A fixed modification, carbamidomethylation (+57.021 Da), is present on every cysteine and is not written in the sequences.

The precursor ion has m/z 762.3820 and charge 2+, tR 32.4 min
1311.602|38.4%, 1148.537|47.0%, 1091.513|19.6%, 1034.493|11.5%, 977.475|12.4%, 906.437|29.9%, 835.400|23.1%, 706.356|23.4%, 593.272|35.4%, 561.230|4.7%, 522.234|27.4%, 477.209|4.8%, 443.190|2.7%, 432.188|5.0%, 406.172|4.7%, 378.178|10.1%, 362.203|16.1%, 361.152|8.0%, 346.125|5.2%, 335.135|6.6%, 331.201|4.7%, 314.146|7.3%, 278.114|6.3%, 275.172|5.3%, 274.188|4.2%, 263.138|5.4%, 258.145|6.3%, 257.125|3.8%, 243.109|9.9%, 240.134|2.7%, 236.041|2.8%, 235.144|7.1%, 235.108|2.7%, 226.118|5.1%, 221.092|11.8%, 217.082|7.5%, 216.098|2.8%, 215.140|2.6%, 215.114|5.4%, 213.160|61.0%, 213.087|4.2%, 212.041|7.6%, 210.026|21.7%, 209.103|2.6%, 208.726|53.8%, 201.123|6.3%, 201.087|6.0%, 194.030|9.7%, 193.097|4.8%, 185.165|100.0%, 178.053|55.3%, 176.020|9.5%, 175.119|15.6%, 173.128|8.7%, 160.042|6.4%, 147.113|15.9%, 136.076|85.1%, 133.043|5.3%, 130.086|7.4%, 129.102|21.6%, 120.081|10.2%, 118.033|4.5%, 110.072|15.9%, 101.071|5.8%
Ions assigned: y1 at 147.113; y2 at 275.172; y3 at 362.203; y4 at 522.234; y5 at 593.272; y6 at 706.356; y7 at 835.400; y8 at 906.437; y9 at 977.475; y10 at 1034.493; y11 at 1091.513; y12 at 1148.537; y13 at 1311.602; b2 at 213.160; y1-H2O at 129.102; y1-NH3 at 130.086; y2-NH3 at 258.145; a2 at 185.165; int. YG-CO at 193.097; int. AE at 201.087; int. SQ at 216.098; int. YG at 221.092; int. VY-CO at 235.144; int. GGGA at 243.109; int. GGAA at 257.125; int. VY at 263.138; int. YGG at 278.114; int. YGGG at 335.135; int. LACS at 432.188; immonium Q at 101.071; immonium C(cam) at 133.043; immonium Y at 136.076
Best candidate: IVYGGGAAELACSQK - secure, 99%
Modifications: only the fixed ones | Chemical formula: C65H106N18O22S | Precursor error: +2.9 ppm | Intensity explained: 68% | Bond coverage: 13 of 14 | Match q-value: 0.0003 | Measured neutral mass: 1522.749 Da | Stretches of unproven order: I1-V2

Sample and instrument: Material from Macrostomum lignano was analysed. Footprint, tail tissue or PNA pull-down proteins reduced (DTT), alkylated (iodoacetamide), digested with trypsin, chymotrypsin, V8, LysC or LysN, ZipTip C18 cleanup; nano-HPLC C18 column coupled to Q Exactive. Conditions of this sample: strain: DV1; material: tail tissue; extract: deglycosylated. The peptides result from digestion with trypsin. Spectra were acquired by HCD fragmentation; the instrument was Q Exactive.